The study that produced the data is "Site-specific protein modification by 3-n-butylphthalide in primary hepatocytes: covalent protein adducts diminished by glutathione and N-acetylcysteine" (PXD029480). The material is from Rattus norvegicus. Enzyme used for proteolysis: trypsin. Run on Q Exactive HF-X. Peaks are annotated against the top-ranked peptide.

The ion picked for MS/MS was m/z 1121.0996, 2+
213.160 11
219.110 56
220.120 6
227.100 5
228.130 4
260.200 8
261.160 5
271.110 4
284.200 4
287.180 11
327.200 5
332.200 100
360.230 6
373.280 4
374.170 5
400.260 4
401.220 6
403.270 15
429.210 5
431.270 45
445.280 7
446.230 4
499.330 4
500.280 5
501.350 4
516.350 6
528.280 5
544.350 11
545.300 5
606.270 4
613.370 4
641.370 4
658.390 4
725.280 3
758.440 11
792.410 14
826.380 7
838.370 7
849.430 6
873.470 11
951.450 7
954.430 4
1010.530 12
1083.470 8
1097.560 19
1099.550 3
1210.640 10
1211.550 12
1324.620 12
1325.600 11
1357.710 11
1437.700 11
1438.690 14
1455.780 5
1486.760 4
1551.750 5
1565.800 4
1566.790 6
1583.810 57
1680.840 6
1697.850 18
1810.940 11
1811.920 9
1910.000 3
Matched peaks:
y2 260.200
y3 373.280
y6 758.440
y7 873.470
y8 1010.530
y9 1097.560
y10 1210.640
y11 1357.710
y12 1486.760
y13 1583.810
y13++ 792.410
y14 1697.850
y14++ 849.430
y15 1810.940
y16 1910.000
b2 219.110
b3 332.200
b4 431.270
b5 544.350
b6 658.390
y13-H2O 1565.800
y13-NH3 1566.790
y14-NH3 1680.840
b6-NH3 641.370
a4 403.270
int. IV 213.160
int. FI 261.160
int. FIV 360.230
int. PEF 374.170
Proposed peptide: AFIVLNPEFLSHDQEQLIK
Estimated confidence: high
Modifications: none
Formula: C104H161N25O30
Monoisotopic mass: 2240.1841 Da
Error: +0.2 ppm
Intensity explained: 68%
Cleavages seen: 14 of 18
Protein: medium-chain acyl-CoA ligase (Acsm1, A0A0G2K125)
Taxon: Rattus norvegicus
Precursor neutral mass: 2240.185 Da
Stretches of unproven order: A1-F2, Q14-Q16, I18-K19